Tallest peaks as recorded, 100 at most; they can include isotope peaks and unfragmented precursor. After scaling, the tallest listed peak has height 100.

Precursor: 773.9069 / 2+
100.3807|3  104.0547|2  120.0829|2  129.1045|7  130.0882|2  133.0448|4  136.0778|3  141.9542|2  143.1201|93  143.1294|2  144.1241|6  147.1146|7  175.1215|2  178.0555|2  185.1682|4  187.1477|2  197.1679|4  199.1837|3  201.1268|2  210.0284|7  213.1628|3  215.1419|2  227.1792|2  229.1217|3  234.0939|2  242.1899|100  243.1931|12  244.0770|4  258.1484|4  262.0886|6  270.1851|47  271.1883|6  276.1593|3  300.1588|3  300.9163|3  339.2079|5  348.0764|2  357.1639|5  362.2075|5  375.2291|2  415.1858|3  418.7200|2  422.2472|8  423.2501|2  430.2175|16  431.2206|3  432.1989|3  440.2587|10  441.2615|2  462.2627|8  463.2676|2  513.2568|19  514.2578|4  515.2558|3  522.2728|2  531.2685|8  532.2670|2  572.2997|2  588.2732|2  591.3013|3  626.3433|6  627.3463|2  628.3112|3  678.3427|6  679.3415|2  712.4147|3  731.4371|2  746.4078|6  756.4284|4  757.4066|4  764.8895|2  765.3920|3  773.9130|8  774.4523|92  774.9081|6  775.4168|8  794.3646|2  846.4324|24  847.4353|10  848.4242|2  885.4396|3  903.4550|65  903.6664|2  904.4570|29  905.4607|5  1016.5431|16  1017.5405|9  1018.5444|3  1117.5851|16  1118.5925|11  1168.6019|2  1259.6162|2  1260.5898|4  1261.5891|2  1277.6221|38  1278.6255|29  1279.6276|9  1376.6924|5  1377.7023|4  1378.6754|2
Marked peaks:
147.1146: y1
276.1593: y2
375.2291: y3
462.2627: y4
591.3013: y5
678.3427: y6
846.4324: y8
903.4550: y9
1016.5431: y10
1117.5851: y11
1277.6221: y12
1376.6924: y13
270.1851: b2
430.2175: b3
531.2685: b4
129.1045: y1-H2O
130.0882: y1-NH3
258.1484: y2-H2O
885.4396: y9-H2O
1259.6162: y12-H2O
1260.5898: y12-NH3
513.2568: b4-H2O
626.3433: b5-H2O
143.1201: a1
242.1899: a2
765.3920: prec-NH3++
187.1477: int. TI-CO
201.1268: int. VE-CO
215.1419: int. TI
229.1217: int. VE
234.0939: int. C[+57.0215]T-CO
244.0770: int. C[+57.0215]T-H2O
262.0886: int. C[+57.0215]T
339.2079: int. IGPA
432.1989: int. C[+57.0215]TIG
133.0448: immonium C(cam)
144.1241: a1 isotope
243.1931: a2 isotope
271.1883: b2 isotope
431.2206: b3 isotope
463.2676: y4 isotope
514.2578: b4-H2O isotope
532.2670: b4 isotope
627.3463: b5-H2O isotope
679.3415: y6 isotope
847.4353: y8 isotope
904.4570: y9 isotope
905.4607: y9 2nd isotope
1017.5405: y10 isotope
1018.5444: y10 2nd isotope
1118.5925: y11 isotope
1261.5891: y12-NH3 isotope
1278.6255: y12 isotope
1279.6276: y12 2nd isotope
1377.7023: y13 isotope
Top candidate: [+57.0215]-IVC[+57.0215]TIGPASESVEK (more likely than not, 80%)

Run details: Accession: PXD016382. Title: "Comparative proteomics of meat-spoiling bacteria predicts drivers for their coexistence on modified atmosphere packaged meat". Experimental condition: material: bacterial cells; medium: meat simulation medium; time: exponential growth phase. Enzyme used for proteolysis: trypsin. The spectra come from Q Exactive HF-X, and fragmentation was by HCD.